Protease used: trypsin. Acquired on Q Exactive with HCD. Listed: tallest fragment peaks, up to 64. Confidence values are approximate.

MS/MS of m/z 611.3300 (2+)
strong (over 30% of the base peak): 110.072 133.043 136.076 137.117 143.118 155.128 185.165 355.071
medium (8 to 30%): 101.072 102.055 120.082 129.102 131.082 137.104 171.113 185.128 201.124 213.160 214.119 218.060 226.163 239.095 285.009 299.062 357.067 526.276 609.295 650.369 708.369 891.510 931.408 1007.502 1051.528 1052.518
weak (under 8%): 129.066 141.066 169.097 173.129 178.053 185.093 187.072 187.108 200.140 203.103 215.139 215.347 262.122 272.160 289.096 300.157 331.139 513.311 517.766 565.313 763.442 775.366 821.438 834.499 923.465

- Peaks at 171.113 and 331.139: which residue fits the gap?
  The spacing comes out at 160.026. That corresponds to cysteine (C) with carbamidomethylation, residue mass 160.031.

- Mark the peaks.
  a2 = 143.118, y1-18 = 137.117, immonium C(cam) = 133.043, y1 = 155.128, immonium H = 110.072, y9 = 891.510, y10^2 = 526.276, y6 = 650.369, b2 = 171.113, y2 = 226.163, y10 = 1051.528, int. C(cam)GA = 289.096, y8 = 834.499, y7 = 763.442, b3 = 331.139, int. SIA = 272.160, y5 = 513.311, y10-17^2 = 517.766

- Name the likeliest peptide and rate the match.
  GLC(cam)GAIHSSIAK(+8)
Probability: 99%

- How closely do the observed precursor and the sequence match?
  The calculated value is m/z 611.3286, and the resulting error is +2.3 ppm.